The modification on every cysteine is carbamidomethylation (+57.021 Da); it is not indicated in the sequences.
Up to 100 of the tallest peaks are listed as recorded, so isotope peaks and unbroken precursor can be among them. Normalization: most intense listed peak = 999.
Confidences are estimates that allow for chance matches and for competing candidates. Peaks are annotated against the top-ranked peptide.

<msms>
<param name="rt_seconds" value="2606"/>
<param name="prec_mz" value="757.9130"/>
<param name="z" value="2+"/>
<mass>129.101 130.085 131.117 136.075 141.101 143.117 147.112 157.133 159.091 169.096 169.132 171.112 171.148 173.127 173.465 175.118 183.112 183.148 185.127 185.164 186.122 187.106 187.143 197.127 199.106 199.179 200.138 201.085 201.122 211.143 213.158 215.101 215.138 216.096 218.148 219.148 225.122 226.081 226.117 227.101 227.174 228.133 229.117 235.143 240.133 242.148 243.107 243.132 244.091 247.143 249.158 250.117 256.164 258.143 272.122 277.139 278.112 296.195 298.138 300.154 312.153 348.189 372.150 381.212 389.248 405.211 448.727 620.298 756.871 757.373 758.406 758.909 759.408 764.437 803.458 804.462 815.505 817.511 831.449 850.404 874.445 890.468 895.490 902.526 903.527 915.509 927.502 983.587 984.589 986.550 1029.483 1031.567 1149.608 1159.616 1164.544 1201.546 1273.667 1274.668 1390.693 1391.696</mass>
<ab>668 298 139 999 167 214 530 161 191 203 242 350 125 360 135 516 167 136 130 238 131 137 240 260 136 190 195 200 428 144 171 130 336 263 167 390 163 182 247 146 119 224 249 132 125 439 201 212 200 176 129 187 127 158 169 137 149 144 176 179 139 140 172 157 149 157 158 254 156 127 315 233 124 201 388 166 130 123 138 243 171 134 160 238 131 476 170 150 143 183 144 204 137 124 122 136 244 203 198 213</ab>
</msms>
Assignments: y1 (175.12), b2-17 (225.12), b2 (242.15), y3 (389.25), y7 (803.46), y7+i (804.46), y8 (902.53), y8+i (903.53), y9 (1031.57), y10 (1159.62), y11 (1273.67), y11+i (1274.67)
What it could be:
1. LQNQEVSDLVLTR [probable, 90%]
Formula: C64H111N19O23
Theoretical neutral mass: 1513.8100 Da
Error: +0.9 ppm
Matched intensity: 14%
Bonds covered: 7 of 12
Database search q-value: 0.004

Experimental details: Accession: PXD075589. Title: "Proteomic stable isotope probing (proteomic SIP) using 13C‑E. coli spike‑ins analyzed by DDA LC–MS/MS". For digestion, trypsin was used. Which instrument and fragmentation? Orbitrap Fusion and HCD.